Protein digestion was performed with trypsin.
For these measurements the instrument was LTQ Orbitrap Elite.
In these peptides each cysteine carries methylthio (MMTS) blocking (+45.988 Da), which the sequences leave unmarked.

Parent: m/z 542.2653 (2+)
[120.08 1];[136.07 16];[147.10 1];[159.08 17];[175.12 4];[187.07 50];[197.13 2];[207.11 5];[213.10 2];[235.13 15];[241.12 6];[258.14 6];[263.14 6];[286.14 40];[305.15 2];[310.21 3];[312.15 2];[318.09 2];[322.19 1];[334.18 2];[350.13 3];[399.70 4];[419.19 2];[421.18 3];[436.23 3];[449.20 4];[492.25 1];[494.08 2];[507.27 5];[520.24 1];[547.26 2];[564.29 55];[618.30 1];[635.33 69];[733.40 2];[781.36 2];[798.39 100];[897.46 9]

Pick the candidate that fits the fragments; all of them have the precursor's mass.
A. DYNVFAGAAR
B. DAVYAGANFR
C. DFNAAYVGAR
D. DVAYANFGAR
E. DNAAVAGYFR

Option B. Ion matches (b and y): 1 for A, 13 for B, 2 for C, 9 for D and 2 for E.

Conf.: 99%
Fragment matches: immonium F = 120.08 | immonium Y = 136.07 | a2 = 159.08 | y1 = 175.12 | b2 = 187.07 | int(VY) = 263.14 | b3 = 286.14 | y2 = 322.19 | int(AVY) = 334.18 | y7(2+) = 399.70 | y3 = 436.23 | b4 = 449.20 | a5 = 492.25 | y4 = 507.27 | b5 = 520.24 | y5-NH3 = 547.26 | y5 = 564.29 | y6-NH3 = 618.30 | y6 = 635.33 | y7-NH3 = 781.36 | y7 = 798.39 | y8 = 897.46